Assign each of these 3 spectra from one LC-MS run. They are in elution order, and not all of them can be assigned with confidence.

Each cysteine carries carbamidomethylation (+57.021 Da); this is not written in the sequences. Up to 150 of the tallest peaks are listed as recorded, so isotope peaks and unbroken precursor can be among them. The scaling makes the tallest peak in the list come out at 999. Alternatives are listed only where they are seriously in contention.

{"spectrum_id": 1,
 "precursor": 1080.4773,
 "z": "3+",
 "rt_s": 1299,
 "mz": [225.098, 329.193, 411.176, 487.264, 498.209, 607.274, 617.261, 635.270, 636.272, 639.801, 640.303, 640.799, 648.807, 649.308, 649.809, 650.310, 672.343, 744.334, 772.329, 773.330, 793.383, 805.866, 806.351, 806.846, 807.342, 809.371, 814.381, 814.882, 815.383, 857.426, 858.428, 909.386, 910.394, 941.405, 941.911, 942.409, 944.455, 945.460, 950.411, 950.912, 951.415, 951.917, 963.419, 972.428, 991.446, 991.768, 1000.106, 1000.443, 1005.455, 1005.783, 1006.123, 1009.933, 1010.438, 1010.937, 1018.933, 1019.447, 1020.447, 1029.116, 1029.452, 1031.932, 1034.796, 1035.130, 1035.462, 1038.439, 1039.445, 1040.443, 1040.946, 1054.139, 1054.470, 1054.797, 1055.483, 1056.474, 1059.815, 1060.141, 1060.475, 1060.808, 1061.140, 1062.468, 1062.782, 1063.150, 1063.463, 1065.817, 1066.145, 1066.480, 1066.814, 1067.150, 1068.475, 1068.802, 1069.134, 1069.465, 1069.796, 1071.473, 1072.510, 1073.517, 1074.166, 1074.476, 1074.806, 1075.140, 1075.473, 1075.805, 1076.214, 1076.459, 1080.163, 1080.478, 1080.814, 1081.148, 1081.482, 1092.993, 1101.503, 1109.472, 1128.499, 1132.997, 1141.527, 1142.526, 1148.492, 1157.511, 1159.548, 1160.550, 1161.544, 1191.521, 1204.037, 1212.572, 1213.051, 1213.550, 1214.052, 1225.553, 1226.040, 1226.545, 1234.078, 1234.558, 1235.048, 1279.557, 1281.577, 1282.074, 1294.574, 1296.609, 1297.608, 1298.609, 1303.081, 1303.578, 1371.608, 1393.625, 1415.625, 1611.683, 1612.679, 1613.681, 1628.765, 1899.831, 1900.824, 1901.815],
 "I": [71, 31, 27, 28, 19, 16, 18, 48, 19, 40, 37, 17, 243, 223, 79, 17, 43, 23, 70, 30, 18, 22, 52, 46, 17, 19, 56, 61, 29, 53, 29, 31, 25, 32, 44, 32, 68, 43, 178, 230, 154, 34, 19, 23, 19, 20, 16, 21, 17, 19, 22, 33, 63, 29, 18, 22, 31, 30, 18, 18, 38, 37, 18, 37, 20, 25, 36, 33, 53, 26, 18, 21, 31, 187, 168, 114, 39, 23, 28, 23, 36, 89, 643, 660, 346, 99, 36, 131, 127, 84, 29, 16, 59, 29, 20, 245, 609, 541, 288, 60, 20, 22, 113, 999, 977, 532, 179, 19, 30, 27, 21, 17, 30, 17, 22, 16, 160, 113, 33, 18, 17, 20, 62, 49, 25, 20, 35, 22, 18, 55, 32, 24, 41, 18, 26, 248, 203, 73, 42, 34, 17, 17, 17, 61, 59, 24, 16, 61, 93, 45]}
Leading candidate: HSWSHHHEASTQ[Deamidated]ADSSRHSQSGQGQSAGPR via the M+1 peak 80%; alternatively HSWSHHHEASTQADSSRHSQ[Deamidated]SGQGQSAGPR via the M+1 peak 5%
Organism: Homo sapiens
Fragment annotation (best match): 225.10 is b(2)+, 329.19 is y(3)+, 411.18 is b(3)+, 487.26 is y(5)+, 498.21 is b(4)+, 607.27 is a(5)+, 617.26 is b(5)-H2O+, 635.27 is b(5)+, 636.27 is b(5)+ isotope, 639.80 is y(13)-H2O++, 640.30 is y(13)-H2O++ isotope, 640.80 is y(13)-H2O++ 2nd isotope, 648.81 is y(13)++, 649.31 is y(13)++ isotope, 649.81 is y(13)++ 2nd isotope, 650.31 is y(13)++ 3rd isotope, 672.34 is y(7)+, 744.33 is a(6)+, 772.33 is b(6)+, 773.33 is b(6)+ isotope, 857.43 is y(9)+, 858.43 is y(9)+ isotope, 909.39 is b(7)+, 910.39 is b(7)+ isotope, 944.46 is y(10)+, 945.46 is y(10)+ isotope, 1010.44 is a(8)+, 1031.93 is b(18)-NH3++, 1038.44 is b(8)+, 1039.45 is b(8)+ isotope, 1040.44 is b(18)++, 1040.95 is b(18)++ isotope, 1056.47 is y(21)-H2O++, 1072.51 is y(11)+, 1073.52 is y(11)+ isotope, 1074.48 is precursor-NH3+++, 1074.81 is precursor-NH3+++ isotope, 1075.14 is precursor-NH3+++ 2nd isotope, 1075.47 is precursor-NH3+++ 3rd isotope, 1109.47 is b(9)+, 1141.53 is y(12)-H2O+, 1142.53 is y(12)-H2O+ isotope, 1159.55 is y(12)+, 1160.55 is y(12)+ isotope, 1161.54 is y(12)+ 2nd isotope, 1225.55 is y(24)-NH3++, 1296.61 is y(13)+, 1297.61 is y(13)+ isotope, 1298.61 is y(13)+ 2nd isotope

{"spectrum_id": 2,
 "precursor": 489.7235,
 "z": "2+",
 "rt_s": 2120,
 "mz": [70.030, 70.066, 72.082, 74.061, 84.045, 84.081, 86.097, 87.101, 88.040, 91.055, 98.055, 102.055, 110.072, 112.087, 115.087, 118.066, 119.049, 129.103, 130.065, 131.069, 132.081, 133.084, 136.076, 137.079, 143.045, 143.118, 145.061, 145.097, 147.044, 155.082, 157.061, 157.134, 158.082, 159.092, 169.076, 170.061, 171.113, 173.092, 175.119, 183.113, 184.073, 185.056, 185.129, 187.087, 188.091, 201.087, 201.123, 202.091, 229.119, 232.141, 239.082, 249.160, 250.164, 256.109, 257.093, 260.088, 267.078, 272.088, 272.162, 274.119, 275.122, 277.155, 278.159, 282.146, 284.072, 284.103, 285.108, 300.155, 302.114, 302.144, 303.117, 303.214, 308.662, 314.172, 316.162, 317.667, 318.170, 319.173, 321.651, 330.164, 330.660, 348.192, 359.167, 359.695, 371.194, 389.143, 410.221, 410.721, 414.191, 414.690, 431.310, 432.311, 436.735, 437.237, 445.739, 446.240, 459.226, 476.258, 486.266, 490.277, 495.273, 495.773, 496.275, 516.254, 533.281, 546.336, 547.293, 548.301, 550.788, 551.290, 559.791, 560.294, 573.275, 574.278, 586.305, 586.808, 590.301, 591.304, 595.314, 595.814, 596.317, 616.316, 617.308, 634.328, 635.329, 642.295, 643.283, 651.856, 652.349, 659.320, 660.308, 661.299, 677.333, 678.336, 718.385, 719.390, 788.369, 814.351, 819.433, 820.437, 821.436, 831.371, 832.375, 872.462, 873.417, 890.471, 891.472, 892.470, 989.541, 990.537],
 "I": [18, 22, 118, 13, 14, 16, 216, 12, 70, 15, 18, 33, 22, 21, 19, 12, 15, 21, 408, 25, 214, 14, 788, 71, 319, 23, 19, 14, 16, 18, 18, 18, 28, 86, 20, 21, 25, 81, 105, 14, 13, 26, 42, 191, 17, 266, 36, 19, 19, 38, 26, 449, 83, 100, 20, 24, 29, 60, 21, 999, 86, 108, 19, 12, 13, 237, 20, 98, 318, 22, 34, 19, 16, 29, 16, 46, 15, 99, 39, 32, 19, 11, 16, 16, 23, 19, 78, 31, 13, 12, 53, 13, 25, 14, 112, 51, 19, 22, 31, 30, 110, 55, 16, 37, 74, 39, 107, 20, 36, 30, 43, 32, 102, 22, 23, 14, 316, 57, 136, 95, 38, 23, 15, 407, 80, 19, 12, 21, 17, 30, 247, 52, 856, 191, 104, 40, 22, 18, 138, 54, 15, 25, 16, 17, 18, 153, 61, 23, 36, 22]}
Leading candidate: DWSGGR[Deamidated]SGR 90%
Explained intensity: 36%; Organism: Homo sapiens; Order not fixed by the main ion series: D1-W2
Fragment annotation: 88.04 is a(1)+, 112.09 is R-NH3 immonium, 159.09 is W immonium, 175.12 is y(1)+, 232.14 is y(2)+, 274.12 is a(2)+, 275.12 is a(2)+ isotope, 284.10 is b(2)-H2O+, 285.11 is b(2)-H2O+ isotope, 302.11 is b(2)+, 302.14 is y(3)-NH3+, 303.12 is b(2)+ isotope, 319.17 is y(3)+, 330.16 is y(7)-H2O++, 330.66 is y(7)-NH3++, 359.17 is SGGR[Deamidated] internal, 389.14 is b(3)+, 476.26 is y(4)+, 516.25 is y(5)-NH3+, 533.28 is y(5)+, 573.28 is y(6)-NH3+, 574.28 is y(6)-NH3+ isotope, 590.30 is y(6)+, 591.30 is y(6)+ isotope, 659.32 is y(7)-H2O+, 660.31 is y(7)-NH3+, 677.33 is y(7)+, 678.34 is y(7)+ isotope

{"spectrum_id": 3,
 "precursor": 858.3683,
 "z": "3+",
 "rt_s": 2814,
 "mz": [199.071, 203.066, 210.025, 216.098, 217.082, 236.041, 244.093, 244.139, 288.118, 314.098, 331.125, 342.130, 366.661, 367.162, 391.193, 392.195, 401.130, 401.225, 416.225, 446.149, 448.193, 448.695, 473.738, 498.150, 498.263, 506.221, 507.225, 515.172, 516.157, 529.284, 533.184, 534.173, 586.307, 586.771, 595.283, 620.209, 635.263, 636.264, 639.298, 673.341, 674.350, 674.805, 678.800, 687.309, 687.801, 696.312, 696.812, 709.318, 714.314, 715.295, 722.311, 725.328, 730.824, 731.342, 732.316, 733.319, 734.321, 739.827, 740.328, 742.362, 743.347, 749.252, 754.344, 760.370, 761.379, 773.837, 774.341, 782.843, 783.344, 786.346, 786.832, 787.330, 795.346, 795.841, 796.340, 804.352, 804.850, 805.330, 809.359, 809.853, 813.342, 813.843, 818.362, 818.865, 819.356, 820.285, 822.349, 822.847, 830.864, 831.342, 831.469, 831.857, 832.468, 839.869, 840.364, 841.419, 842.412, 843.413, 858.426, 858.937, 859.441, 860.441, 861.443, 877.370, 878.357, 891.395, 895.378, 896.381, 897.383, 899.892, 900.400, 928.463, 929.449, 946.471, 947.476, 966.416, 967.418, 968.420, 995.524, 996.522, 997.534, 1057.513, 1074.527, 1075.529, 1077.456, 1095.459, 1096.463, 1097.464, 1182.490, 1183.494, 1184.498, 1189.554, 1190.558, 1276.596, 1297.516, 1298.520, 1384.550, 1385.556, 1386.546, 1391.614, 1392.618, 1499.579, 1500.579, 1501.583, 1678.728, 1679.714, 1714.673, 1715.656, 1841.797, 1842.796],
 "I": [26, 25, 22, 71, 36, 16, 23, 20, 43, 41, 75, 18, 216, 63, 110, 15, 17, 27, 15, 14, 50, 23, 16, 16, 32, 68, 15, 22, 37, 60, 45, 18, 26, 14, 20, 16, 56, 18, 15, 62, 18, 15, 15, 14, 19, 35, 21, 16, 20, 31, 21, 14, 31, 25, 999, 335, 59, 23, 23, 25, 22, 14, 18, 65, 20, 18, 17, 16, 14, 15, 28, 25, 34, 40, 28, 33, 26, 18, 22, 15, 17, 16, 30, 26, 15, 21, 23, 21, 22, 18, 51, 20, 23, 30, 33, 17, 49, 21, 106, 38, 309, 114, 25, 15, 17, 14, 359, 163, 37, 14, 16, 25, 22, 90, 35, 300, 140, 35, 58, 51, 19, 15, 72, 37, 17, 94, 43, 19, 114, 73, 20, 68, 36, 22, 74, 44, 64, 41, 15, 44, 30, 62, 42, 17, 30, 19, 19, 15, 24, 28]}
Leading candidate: SRR[Deamidated]QGSSVSQDSDSEAYPEDSER 80%; alternatively SR[Deamidated]RQGSSVSQDSDSEAYPEDSER 5%
These differ only in where the modification sits.
Organism: Homo sapiens
Fragment annotation (best match): 199.07 is SE-H2O internal, 203.07 is DS internal, 216.10 is SQ internal, 217.08 is SE internal, 244.09 is QD internal, 244.14 is b(2)+, 288.12 is SEA internal, 331.13 is SQD internal, 342.13 is PED internal, 366.66 is y(6)++, 367.16 is y(6)++ isotope, 391.19 is y(3)+, 392.20 is y(3)+ isotope, 401.23 is b(3)+, 446.15 is QDSD internal, 448.19 is y(7)++, 448.70 is y(7)++ isotope, 473.74 is b(9)++, 506.22 is y(4)+, 507.23 is y(4)+ isotope, 529.28 is b(4)+, 586.31 is b(5)+, 586.77 is b(11)-NH3++, 595.28 is b(11)++, 635.26 is y(5)+, 636.26 is y(5)+ isotope, 673.34 is b(6)+, 674.35 is b(6)+ isotope, 687.31 is b(13)-H2O++, 687.80 is b(13)-NH3++, 696.31 is b(13)++, 696.81 is b(13)++ isotope, 715.30 is y(6)-NH3+, 730.82 is b(14)-H2O++, 732.32 is y(6)+, 733.32 is y(6)+ isotope, 734.32 is y(6)+ 2nd isotope, 739.83 is b(14)++, 740.33 is b(14)++ isotope, 742.36 is b(7)-H2O+, 743.35 is b(7)-NH3+, 760.37 is b(7)+, 761.38 is b(7)+ isotope, 795.35 is b(15)-H2O++, 795.84 is b(15)-NH3++, 796.34 is b(15)-NH3++ isotope, 804.35 is b(15)++, 804.85 is b(15)++ isotope, 830.86 is b(16)-H2O++, 839.87 is b(16)++, 840.36 is b(16)++ isotope, 842.41 is b(8)-NH3+, 843.41 is b(8)-NH3+ isotope, 877.37 is y(7)-H2O+, 878.36 is y(7)-NH3+, 895.38 is y(7)+, 896.38 is y(7)+ isotope, 897.38 is y(7)+ 2nd isotope, 928.46 is b(9)-H2O+, 929.45 is b(9)-NH3+, 946.47 is b(9)+, 947.48 is b(9)+ isotope, 966.42 is y(8)+, 967.42 is y(8)+ isotope, 968.42 is y(8)+ 2nd isotope, 1074.53 is b(10)+, 1075.53 is b(10)+ isotope, 1077.46 is y(9)-H2O+, 1095.46 is y(9)+, 1096.46 is y(9)+ isotope, 1097.46 is y(9)+ 2nd isotope, 1182.49 is y(10)+, 1183.49 is y(10)+ isotope, 1184.50 is y(10)+ 2nd isotope, 1189.55 is b(11)+, 1190.56 is b(11)+ isotope, 1276.60 is b(12)+, 1297.52 is y(11)+, 1298.52 is y(11)+ isotope, 1384.55 is y(12)+, 1385.56 is y(12)+ isotope, 1391.61 is b(13)+, 1392.62 is b(13)+ isotope, 1499.58 is y(13)+, 1500.58 is y(13)+ isotope, 1501.58 is y(13)+ 2nd isotope, 1678.73 is b(16)+, 1714.67 is y(15)+, 1841.80 is b(17)+, 1842.80 is b(17)+ isotope

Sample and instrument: This sample is of Homo sapiens origin. Experimental condition: material: reconstructed human epidermis. Proteolysis was carried out with trypsin. For these measurements the instrument was Q Exactive HF.